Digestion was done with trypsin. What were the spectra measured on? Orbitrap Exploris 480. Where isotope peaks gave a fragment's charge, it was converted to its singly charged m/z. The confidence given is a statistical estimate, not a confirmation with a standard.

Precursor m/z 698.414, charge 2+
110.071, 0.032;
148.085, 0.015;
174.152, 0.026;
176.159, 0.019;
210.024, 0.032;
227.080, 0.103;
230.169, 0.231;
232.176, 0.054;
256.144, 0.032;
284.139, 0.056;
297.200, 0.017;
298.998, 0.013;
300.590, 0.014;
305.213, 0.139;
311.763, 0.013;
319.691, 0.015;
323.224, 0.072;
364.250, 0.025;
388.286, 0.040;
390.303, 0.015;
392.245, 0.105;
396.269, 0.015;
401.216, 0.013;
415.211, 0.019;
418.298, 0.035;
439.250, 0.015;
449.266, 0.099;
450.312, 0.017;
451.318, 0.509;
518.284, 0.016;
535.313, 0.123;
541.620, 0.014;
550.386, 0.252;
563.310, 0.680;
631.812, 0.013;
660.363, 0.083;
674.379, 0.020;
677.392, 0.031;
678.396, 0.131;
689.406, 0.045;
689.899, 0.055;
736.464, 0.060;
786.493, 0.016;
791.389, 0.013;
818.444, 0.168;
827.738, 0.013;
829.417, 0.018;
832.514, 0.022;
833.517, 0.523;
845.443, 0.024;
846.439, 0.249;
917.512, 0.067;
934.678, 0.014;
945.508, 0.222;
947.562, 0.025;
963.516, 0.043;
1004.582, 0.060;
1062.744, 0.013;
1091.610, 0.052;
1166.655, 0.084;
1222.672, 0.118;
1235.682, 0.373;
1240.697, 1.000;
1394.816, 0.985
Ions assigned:
| m/z | ion |
|---|---|
| 451.318 | y1 |
| 550.386 | y2 |
| 736.464 | y3 |
| 833.517 | y4 |
| 947.562 | y5 |
| 1004.582 | y6 |
| 392.245 | b1 |
| 449.266 | b2 |
| 563.310 | b3 |
| 660.363 | b4 |
| 846.439 | b5 |
| 945.508 | b6 |
| 829.417 | b5-NH3 |
| 364.250 | a1 |
| 535.313 | a3 |
| 818.444 | a5 |
| 917.512 | a6 |
| 689.406 | prec-H2O^2 |
| 689.899 | prec-NH3^2 |
| 256.144 | internal-PW-CO |
| 284.139 | internal-PW |
| 305.213 | whole tag |
Best candidate: (+304.21)-SGNPWVK(+304.21)
Posterior probability: 0.99
Not ruled out: none
Chemical formula: C52[13C]14H104N12[15N]4O16
Matched intensity: 48%
Backbone bonds with an ion: 6 of 6
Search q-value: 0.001
Neutral mass: 1394.813 Da
Order not fixed by the main ion series: none